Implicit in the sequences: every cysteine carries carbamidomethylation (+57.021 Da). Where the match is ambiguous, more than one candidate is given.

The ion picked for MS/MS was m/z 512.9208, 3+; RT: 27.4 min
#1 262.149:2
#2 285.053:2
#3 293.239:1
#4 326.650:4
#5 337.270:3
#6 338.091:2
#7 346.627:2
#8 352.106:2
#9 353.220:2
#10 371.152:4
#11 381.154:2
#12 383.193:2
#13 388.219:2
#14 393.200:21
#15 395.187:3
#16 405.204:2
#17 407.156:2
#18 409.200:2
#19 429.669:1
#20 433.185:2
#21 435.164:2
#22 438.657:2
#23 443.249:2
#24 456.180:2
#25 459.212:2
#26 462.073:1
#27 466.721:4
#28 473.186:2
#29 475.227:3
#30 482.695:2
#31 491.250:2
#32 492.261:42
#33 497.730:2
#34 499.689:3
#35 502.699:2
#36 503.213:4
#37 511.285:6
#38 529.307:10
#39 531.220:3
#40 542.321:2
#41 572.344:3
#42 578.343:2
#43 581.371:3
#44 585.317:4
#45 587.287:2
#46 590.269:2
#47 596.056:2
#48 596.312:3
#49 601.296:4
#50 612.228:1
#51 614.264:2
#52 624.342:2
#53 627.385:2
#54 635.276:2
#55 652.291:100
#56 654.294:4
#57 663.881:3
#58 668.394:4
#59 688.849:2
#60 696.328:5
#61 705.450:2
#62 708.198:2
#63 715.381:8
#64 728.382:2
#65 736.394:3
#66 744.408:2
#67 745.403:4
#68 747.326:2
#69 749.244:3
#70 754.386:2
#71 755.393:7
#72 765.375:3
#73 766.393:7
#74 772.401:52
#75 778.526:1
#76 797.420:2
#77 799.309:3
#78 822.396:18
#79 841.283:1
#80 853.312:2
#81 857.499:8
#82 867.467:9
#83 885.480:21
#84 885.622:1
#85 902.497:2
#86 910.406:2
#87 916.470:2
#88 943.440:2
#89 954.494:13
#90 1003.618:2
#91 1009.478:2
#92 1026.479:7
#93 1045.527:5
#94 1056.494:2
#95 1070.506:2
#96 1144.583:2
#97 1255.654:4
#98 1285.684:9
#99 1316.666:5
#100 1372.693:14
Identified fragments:
- 262.149: y2 +SR
- 492.261: y4 +VM
- 652.291: y5 +C
- 326.650: y5^2+
- 765.375: y6 +L
- 383.193: y6^2+
- 822.396: y7 +G
- 529.307: b5
- 715.381: b6 +W
- 772.401: b7 +G
- 885.480: b8 +L
- 443.249: b8^2+
- 1045.527: b9 +C
- 1144.583: b10 +V
- 475.227: y4-NH3
- 635.276: y5-NH3
- 696.328: y12-NH3^2+
- 353.220: b3-H2O
- 511.285: b5-H2O
- 754.386: b7-H2O
- 867.467: b8-H2O
- 744.408: a7
Candidate sequences:
- KLEGTWGLCVMSR (0.90)
Elemental formula: C66H109N19O19S2; Theoretical neutral mass: 1535.7589 Da; Observed mass: 1535.741 Da; Order taken from the database: K1-T5, S12-R13

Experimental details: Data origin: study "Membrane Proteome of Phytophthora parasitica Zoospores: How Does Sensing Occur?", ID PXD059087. The sample derives from Phytophthora nicotianae. The sample: material: zoospore flagella membrane fraction; time: zoospore stage; medium: V8 liquid medium, then 2% water agar for 7 days, zoospores released in water; extract: membrane-enriched (Mem-PER), SDS-PAGE gel band in-gel tryptic digest. The digesting enzyme was trypsin. The mass spectrometer was timsTOF Pro.